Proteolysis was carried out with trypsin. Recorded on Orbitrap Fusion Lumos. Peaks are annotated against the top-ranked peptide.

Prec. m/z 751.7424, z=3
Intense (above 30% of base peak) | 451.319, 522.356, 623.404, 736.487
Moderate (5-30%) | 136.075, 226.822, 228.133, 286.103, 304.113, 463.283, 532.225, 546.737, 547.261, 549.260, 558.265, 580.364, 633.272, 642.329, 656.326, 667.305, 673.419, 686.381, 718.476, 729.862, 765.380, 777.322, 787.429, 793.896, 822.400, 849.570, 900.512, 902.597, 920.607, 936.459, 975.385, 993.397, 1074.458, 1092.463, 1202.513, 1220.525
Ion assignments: VQ internal 228.133, b3-H2O 286.103, b3 304.113, y1 451.319, y2 522.356, b5 532.225, y3 623.404, b6 633.272, y4-H2O 718.476, y4 736.487, b8 777.322, y5 849.570, y6-H2O 902.597, y6 920.607, b10-H2O 975.385, b10 993.397, b11-H2O 1074.458, b11 1092.463, b12-H2O 1202.513, b12 1220.525
Candidate: TSDLDTGSSEVQIALLTAK(+304.21)
Match confidence: near certain, 99%
Runners-up: none
Modified residues: a TMTpro tag on K19 | Precursor error: -0.8 ppm | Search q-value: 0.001 | Species: Bdellovibrio bacteriovorus